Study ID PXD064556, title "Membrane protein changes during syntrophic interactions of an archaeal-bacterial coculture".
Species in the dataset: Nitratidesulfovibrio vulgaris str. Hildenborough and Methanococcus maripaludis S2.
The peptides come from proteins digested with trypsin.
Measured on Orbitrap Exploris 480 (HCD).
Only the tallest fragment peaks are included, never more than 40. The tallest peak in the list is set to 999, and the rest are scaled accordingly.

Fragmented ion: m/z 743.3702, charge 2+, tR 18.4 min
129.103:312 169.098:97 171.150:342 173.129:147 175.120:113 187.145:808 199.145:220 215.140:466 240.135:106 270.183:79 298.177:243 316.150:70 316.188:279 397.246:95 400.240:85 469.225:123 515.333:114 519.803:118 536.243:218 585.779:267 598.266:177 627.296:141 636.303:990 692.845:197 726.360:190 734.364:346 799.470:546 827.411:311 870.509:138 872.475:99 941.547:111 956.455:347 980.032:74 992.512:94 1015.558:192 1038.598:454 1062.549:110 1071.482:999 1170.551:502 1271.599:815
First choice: TLTVDETKEMYR (99%)
Modifications: none
Chemical formula: C63H104N16O23S
Theoretical neutral mass: 1484.7181 Da
Mass error: +5.2 ppm
Cleavages seen: 10 of 11
Source protein: Uncharacterized protein (DVU_1005, Q72DC4)
Residues: 225-236
Observed mass: 1484.726 Da
Annotated peaks: 175.120 -> y1 +R, 469.225 -> y3 +MY, 598.266 -> y4 +E, 726.360 -> y5 +K, 827.411 -> y6 +T, 956.455 -> y7 +E, 1071.482 -> y8 +D, 536.243 -> y8^2+, 1170.551 -> y9 +V, 585.779 -> y9^2+, 1271.599 -> y10 +T, 636.303 -> y10^2+, 692.845 -> y11^2+ +L, 215.140 -> b2 +TL, 316.188 -> b3 +T, 627.296 -> y10-18^2+, 298.177 -> b3-18, 397.246 -> b4-18, 187.145 -> a2, 734.364 -> precursor-18^2+, 316.150 -> int(TVD)
Looks chimeric with: VVASKFDTVDKPAAPAAATQLK, charge 3, m/z 743.42; its peaks: 199.145 -> b2, 270.183 -> b3, 799.470 -> y8, 870.509 -> y9, 941.547 -> y10, 1038.598 -> y11, 1062.549 -> b10